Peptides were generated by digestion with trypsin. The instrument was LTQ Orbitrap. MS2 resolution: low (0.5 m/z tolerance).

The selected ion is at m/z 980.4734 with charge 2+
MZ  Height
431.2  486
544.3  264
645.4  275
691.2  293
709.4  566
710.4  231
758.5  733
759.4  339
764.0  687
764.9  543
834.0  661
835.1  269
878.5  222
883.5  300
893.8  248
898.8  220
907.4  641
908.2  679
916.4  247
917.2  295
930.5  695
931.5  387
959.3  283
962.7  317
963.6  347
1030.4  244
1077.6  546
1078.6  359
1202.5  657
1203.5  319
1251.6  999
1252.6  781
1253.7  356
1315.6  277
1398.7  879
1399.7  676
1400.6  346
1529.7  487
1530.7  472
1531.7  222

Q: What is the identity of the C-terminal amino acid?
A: Lysine (K)

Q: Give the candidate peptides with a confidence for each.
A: GFNDKFC(pam)FGDITIHFK (prob. 90%)

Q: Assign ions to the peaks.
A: 431.2 is y3 | 544.3 is y4 | 645.4 is y5 | 758.5 is y6 | 930.5 is y8 | 1077.6 is y9 | 1251.6 is y10 | 1398.7 is y11 | 764.0 is y12++ | 878.5 is y14++ | 709.4 is b6 | 883.5 is b7 | 1030.4 is b8 | 1202.5 is b10 | 1315.6 is b11 | 1529.7 is b13 | 834.0 is b14++ | 907.4 is b15++ | 691.2 is b6-H2O | 710.4 is b6 isotope | 759.4 is y6 isotope | 931.5 is y8 isotope | 1078.6 is y9 isotope | 1203.5 is b10 isotope | 1252.6 is y10 isotope | 1399.7 is y11 isotope | 1530.7 is b13 isotope

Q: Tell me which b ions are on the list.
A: b6, b7, b8, b10, b11, b13, b14 and b15.